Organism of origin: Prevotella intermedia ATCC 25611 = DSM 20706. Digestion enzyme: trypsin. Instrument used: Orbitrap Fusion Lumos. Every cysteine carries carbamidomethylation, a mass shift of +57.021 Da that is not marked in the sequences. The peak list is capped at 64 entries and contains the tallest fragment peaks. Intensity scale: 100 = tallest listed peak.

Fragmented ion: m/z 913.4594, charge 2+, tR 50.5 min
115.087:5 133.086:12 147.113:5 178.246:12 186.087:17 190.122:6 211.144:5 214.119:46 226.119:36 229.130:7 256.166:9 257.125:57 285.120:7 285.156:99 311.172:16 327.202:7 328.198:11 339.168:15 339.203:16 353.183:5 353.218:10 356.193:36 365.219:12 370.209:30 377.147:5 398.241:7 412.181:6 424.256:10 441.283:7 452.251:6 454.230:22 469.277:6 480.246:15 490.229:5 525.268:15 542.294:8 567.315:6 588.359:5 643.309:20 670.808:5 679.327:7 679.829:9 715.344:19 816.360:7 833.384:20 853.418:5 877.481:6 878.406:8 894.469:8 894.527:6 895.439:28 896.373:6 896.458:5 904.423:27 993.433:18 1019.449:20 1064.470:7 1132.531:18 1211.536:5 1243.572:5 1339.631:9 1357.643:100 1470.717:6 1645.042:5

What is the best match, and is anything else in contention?
1. VNAALPQIDAW(kyn)YDAFK: fairly confident

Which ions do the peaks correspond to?
y1 = 147.113, internal NA = 186.087, internal LP = 211.144, b2 = 214.119, internal PQ = 226.119, internal AAL = 256.166, internal NAA = 257.125, b3 = 285.156, a4 = 328.198, b4-NH3 = 339.168, internal LPQ = 339.203, internal AALP = 353.218, b4 = 356.193, y3 = 365.219, internal NAAL = 370.209, internal DAW(kyn) = 377.147, a5 = 441.283, b5-NH3 = 452.251, internal PQID = 454.230, b5 = 469.277, y4 = 480.246, internal IDAW(kyn) = 490.229, internal PQIDA = 525.268, y5 = 643.309, y11-NH3++ = 670.808, y11++ = 679.327, y11++ iso1 = 679.829, internal PQIDAW(kyn) = 715.344, y6-NH3 = 816.360, y6 = 833.384, y7 = 904.423, y8 = 1019.449, y9 = 1132.531, y10-NH3 = 1243.572, y11-H2O = 1339.631, y11 = 1357.643, y12 = 1470.717

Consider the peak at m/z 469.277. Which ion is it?
The peak at m/z 469.277 is the ion b5, which here means the first 5 residues (VNAAL), charge 1+.

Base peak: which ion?
The signal at m/z 1357.643 corresponds to y11, namely the last 11 residues (PQIDAWYDAFK), charge 1+.

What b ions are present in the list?
b2, b3, b4 and b5.